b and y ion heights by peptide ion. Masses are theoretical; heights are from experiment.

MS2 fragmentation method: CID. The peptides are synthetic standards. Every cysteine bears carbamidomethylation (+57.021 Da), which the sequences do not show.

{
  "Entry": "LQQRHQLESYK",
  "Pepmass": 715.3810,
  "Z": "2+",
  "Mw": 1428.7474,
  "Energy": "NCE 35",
  "mz": [242.1499,310.1761,320.1711,332.1879,370.2085,384.2003,396.2172,397.2082,452.7298,452.7592,517.2805,526.2507,526.3096,530.7803,560.7965,594.8096,639.3348,642.3282,658.8389,663.3685,767.3934,791.4271,904.4523,904.5112,1033.5537,1060.5535,1120.5858,1188.6119,1283.6492,1316.6705],
  "intensity": [54,137,3,11,21,1,119,507,188,188,470,470,470,17,678,138,257,525,84,297,113,387,634,634,999,78,159,96,111,1],
  "annotation": ["b2+","y2+","y5++","b5++","b3+","y6++","b6++","y3+","y7++","b7++","b8++","y4+","b4+","y8++","b9++","y9++","y5+","b10++","y10++","b5+","y6+","b6+","y7+","b7+","b8+","y8+","b9+","y9+","b10+","y10+"]
}

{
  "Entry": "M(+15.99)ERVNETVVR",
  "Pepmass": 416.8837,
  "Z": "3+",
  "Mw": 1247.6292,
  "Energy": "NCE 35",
  "mz": [175.1190,187.1315,217.0968,237.6554,266.6310,274.1874,277.0853,302.1767,323.6525,359.1981,373.2558,388.1738,408.7323,433.1864,438.6976,474.3035,486.7829,488.2318,532.2548,537.7661,551.3042,603.3461,646.2977,717.3890,775.3403,816.4574,876.3880,972.5585,975.4564],
  "intensity": [62,27,43,35,18,199,34,13,159,61,323,999,215,29,163,310,147,53,72,28,107,94,52,18,40,3,10,1,1],
  "annotation": ["y1+","y3++","b3++","y4++","b4++","y2+","b2+","y5++","b5++","y6++","y3+","b6++","y7++","b3+","b7++","y4+","y8++","b8++","b4+","b9++","y9++","y5+","b5+","y6+","b6+","y7+","b7+","y8+","b8+"]
}

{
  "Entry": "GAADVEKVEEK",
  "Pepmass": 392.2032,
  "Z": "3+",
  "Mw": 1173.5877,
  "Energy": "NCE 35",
  "mz": [129.0659,147.1128,200.1030,203.1026,252.6368,276.1554,315.1299,316.6843,336.1716,381.2056,385.7058,405.1980,414.1983,430.7398,450.2271,504.2664,514.7484,543.2409,559.2904,632.3614,671.3359,761.4039,770.4043,860.4724,899.4469],
  "intensity": [999,31,157,3,22,322,119,104,27,224,5,52,66,734,120,76,109,75,133,26,39,17,25,5,3],
  "annotation": ["b2+","y1+","b3+","y3++","y4++","y2+","b4+","y5++","b7++","y6++","b8++","y3+","b5+","y7++","b9++","y4+","b10++","b6+","y10++","y5+","b7+","y6+","b8+","y7+","b9+"]
}